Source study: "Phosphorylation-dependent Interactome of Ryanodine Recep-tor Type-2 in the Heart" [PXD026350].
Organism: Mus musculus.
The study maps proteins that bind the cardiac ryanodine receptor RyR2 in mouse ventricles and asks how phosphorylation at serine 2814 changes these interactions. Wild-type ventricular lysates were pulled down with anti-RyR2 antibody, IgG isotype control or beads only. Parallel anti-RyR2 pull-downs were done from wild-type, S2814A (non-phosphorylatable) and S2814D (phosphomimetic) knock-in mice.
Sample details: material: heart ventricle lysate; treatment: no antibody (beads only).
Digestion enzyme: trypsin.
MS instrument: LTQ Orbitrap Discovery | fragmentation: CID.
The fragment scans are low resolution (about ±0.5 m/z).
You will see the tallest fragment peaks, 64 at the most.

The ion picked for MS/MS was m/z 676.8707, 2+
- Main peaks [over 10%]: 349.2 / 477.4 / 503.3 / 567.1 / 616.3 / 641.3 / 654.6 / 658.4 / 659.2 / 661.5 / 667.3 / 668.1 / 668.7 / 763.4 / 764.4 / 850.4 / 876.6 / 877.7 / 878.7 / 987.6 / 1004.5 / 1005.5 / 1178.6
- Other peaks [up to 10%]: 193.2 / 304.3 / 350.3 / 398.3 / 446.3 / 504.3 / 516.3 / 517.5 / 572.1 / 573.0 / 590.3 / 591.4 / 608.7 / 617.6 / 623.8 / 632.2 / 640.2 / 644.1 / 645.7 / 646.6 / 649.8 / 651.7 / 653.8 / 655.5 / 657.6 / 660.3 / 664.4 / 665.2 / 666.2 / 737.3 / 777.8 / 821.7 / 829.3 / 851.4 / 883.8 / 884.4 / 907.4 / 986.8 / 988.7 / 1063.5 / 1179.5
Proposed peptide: (+57.02)-YKQIFLGGVDR [0.80]; alternatively other [0.20]
Precursor neutral mass: 1351.727 Da
Ion assignments:
193.2  a1
349.2  b2
350.3  b2 iso1
446.3  y4
477.4  b3
503.3  y5
504.3  y5 iso1
567.1  y10^2
590.3  b4
591.4  b4 iso1
616.3  y6
668.7  precursor-NH3^2
737.3  b5
763.4  y7
764.4  y7 iso1
850.4  b6
851.4  b6 iso1
876.6  y8
877.7  y8 iso1
907.4  b7
987.6  y9-NH3
988.7  y9-NH3 iso1
1004.5  y9
1005.5  y9 iso1
1063.5  b9
1178.6  b10
1179.5  b10 iso1